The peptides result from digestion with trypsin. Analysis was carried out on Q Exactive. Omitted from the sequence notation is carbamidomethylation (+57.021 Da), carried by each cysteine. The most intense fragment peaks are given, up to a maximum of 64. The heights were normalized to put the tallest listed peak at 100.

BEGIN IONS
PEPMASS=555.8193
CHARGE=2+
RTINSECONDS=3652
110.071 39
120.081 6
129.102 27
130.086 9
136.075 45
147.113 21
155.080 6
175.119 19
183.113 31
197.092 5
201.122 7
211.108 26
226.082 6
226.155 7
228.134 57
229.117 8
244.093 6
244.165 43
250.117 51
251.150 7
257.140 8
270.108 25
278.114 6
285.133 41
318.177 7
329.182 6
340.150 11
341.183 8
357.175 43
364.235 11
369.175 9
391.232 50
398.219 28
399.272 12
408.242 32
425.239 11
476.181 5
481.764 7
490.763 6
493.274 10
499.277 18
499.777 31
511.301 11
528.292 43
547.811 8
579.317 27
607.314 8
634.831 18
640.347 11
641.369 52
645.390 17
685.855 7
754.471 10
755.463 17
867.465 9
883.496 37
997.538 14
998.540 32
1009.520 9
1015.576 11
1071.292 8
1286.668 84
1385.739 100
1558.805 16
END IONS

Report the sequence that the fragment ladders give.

The precursor m/z of 555.8193 at charge 2+ translates to a neutral mass of 1109.624 Da.

For the y series, read from the C-terminus and start from water plus a proton (19.018):
y1 147.113: +128.095 = K
y2 244.165: +97.052 = P
y3 391.232: +147.067 = F
y4 528.292: +137.060 = H
y5 641.369: +113.077 = L/I
y6 754.471: +113.102 = L/I
y7 883.496: +129.025 = E
y8 997.538: +114.042 = N
Remaining mass between the last y ion and MH+: 113.09 = L/I

b ions read from the N-terminal end; the starting point is a proton (1.007):
b2 228.134: +227.127 = a gap consistent with A + R, or L/I + N, or Q + V
b3 357.175: +129.041 = E
b? 867.465: +510.290 = an open gap
Difference between MH+ less water and the last b ion: 225.16 = a gap consistent with K + P

Match: LNELLHFPK, calculated mass 1109.623 Da. The steps do not tell L from I, so the letters chosen there are not shown by the ladders.

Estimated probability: 99%
Annotation:
147.113,y1+
244.165,y2+
391.232,y3+
528.292,y4+
641.369,y5+
754.471,y6+
883.496,y7+
997.538,y8+
499.277,y8++
228.134,b2+
357.175,b3+
867.465,b7+
129.102,y1-H2O+
130.086,y1-NH3+
226.155,y2-H2O+
490.763,y8-NH3++
211.108,b2-NH3+
340.150,b3-NH3+
425.239,b7-H2O++
329.182,a3+
364.235,int(LLH)
398.219,int(LHF)
493.274,int(ELLH)
511.301,int(LLHF)
110.071,imm(H)
120.081,imm(F)